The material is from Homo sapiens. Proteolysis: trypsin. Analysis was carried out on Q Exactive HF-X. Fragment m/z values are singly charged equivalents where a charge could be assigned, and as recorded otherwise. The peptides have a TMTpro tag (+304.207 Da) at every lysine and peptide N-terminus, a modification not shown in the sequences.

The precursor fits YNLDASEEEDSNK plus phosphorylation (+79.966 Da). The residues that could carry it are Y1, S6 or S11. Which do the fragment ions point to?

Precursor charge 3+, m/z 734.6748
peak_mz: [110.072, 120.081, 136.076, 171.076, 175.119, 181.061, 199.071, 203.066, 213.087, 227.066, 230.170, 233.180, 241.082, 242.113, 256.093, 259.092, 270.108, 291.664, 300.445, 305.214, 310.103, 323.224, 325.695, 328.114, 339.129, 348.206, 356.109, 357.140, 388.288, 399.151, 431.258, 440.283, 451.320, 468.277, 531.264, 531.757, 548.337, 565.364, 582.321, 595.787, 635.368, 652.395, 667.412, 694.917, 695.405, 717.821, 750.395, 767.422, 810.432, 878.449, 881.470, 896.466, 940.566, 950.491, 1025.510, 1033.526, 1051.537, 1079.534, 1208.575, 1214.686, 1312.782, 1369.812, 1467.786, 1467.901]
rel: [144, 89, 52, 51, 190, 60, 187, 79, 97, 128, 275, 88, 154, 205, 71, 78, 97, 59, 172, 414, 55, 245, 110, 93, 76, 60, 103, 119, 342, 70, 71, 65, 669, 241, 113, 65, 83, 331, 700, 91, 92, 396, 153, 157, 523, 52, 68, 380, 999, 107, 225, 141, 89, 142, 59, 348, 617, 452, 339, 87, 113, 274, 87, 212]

b2 at 582.321, b3 at 695.405 and b4 at 810.432 can be explained by S6 but not by Y1. S6, not S11, is consistent with y3 at 652.395, y4 at 767.422 and y5 at 896.466. The modification resides on S6; written in full, YNLDAS(+79.97)EEEDSNK.

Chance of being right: 0.99
Assigned peaks: 810.432 [b4]; 582.321 [b2]; 451.320 [y1]; 695.405 [b3]; 1079.534 [b7-H3PO4]; 305.214 [cleaved tag]; 652.395 [y3]; 767.422 [y4]; 1208.575 [b8-H3PO4]; 565.364 [y2]; 468.277 [b1]; 881.470 [b5]; 241.082 [int(EE-H2O)]; 667.412 [a3]; 950.491 [b6-H3PO4]; 896.466 [y5]; 878.449 [y5-H2O]; 635.368 [y3-NH3]; 548.337 [y2-NH3]; 203.066 [int(DS)]; 259.092 [int(EE)]; 750.395 [y4-NH3]; 440.283 [a1]; 1025.510 [y6]; 136.076 [immonium Y]